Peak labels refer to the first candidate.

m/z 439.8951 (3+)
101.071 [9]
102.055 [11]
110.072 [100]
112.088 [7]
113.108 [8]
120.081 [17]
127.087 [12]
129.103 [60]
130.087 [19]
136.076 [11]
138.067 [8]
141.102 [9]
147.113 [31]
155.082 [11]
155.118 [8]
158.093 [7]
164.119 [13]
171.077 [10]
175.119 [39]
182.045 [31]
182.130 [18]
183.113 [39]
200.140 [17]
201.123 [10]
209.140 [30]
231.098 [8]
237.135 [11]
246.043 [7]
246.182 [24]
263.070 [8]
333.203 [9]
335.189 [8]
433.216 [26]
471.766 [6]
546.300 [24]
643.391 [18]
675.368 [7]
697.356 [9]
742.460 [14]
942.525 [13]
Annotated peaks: 147.113 -> y1 +K, 246.182 -> y2 +V, 675.368 -> y6, 942.525 -> y9 +PGL, 471.766 -> y9²⁺, 129.103 -> y1-H2O, 130.087 -> y1-NH3, 201.123 -> a2, 102.055 -> immonium E
Candidate: LDM[Oxidation]PGLGKEDVK, fairly high
Chemical formula: C56H96N14O20S | Bonds covered: 4 of 11 | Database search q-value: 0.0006 | Neutral mass: 1316.663 Da | Order taken from the database: L1-M3, P4-L6, G7-D10

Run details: enzyme=trypsin. How were the ions fragmented? By HCD.